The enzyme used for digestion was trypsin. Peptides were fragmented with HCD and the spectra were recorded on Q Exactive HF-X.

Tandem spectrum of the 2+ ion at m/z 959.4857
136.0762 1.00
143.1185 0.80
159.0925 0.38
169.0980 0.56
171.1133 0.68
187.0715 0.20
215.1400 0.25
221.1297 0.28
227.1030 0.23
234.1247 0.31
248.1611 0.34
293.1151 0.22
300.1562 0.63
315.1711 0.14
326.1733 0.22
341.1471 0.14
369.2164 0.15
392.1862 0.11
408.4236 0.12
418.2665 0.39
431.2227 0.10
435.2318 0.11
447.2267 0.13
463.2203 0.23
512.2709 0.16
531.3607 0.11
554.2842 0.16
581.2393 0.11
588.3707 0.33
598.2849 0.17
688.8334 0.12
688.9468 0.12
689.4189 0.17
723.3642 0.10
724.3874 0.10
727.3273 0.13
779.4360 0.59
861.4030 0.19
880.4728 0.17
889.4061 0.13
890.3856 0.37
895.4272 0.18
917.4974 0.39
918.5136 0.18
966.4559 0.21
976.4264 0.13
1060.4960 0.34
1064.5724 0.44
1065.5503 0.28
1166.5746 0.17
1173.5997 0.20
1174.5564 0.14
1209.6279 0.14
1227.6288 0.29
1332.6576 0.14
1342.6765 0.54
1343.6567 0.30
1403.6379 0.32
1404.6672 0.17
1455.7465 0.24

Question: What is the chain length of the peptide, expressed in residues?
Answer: The peptide is 17 residues long.

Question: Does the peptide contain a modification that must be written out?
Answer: Modifications to report: none.

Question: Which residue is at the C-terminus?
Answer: Lysine, K.

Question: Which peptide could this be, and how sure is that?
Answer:
1) GIEYLDYFNNTGIGITK | 0.99

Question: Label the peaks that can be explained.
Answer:
- 136.0762: imm. Y
- 143.1185: a2
- 171.1133: b2
- 215.1400: internal-IT
- 248.1611: y2
- 293.1151: internal-EY
- 300.1562: b3
- 418.2665: y4
- 463.2203: b4
- 588.3707: y6
- 689.4189: y7
- 917.4974: y9
- 1064.5724: y10
- 1209.6279: y11-H2O
- 1227.6288: y11
- 1342.6765: y12
- 1455.7465: y13

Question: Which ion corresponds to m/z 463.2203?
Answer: That peak, m/z 463.2203, is b4: the first 4 residues (GIEY), charge 1+.

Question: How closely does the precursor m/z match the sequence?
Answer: The mass error is +2.5 ppm, as the calculated m/z is 959.4833.

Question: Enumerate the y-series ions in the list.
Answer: y2, y4, y6, y7, y9, y10, y11, y12 and y13.

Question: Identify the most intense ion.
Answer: What appears at m/z 136.0762 is imm. Y, namely the immonium ion of tyrosine.